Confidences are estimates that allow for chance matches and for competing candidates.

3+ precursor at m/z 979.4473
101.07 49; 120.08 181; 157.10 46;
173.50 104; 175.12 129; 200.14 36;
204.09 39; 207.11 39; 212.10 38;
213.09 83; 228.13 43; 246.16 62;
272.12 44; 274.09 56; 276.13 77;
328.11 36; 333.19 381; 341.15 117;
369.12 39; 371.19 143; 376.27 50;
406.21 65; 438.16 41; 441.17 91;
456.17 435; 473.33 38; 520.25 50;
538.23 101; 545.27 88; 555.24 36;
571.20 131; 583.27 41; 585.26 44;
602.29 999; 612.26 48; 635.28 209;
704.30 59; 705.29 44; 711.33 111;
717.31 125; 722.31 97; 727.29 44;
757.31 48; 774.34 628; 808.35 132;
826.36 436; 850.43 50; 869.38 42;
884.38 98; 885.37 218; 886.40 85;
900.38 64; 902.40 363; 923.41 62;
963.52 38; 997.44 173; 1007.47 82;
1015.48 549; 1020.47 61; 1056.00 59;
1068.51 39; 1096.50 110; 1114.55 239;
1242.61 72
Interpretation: VGVDPDQDPPPNNDSFQVLQGDGPDSAR
Chance of being right: 0.99
Chemical formula: C123H186N36O48
Theoretical neutral mass: 2935.3220 Da
Bonds covered: 18 of 27
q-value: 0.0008
Source protein: Sodium/hydrogen exchanger 7 (SLC9A7, Q96T83)
Observed mass: 2935.320 Da
Order taken from the database: V1-G2, V3-D4, P5-D6, P11-F16, P24-D25
Peak identities:
602.29,y6
774.34,y8
1015.48,y10
826.36,b8
456.17,int. DPDQ
333.19,y3
902.40,y9
1114.55,y11
885.37,y9-NH3
635.28,int. PPPNND
120.08,immonium F
371.19,b4
808.35,b8-H2O
175.12,y1
717.31,y7
341.15,int. PDQ
711.33,b7
538.23,int. PPNND
884.38,y9-H2O
441.17,int. PNND
545.27,y5
213.09,int. DP
1007.47,y19²⁺
276.13,int. FQ
1242.61,y12
406.21,int. PPPN
923.41,b9
246.16,y2
1020.47,b10
1056.00,y20²⁺
520.25,int. PPPNN
101.07,immonium Q
757.31,y8-NH3
157.10,b2
272.12,int. GVD
585.26,y6-NH3
228.13,int. QV
583.27,b6
212.10,int. PN
200.14,int. QV-CO
328.11,int. DPD

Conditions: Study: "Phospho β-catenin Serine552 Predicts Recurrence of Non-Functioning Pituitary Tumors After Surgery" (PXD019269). The sample comes from Homo sapiens. Conditions of this sample: material: pituitary tumour tissue; clinical group: non-functioning pituitary tumour; extract: TiO2 phosphopeptide enrichment; tmt channels: non-invasive/non-recurrent (126), invasive (127, 129), recurrent (130); fraction: bRPLC fraction 9. Peptides were produced with trypsin as the protease. Measured on LTQ Orbitrap (HCD).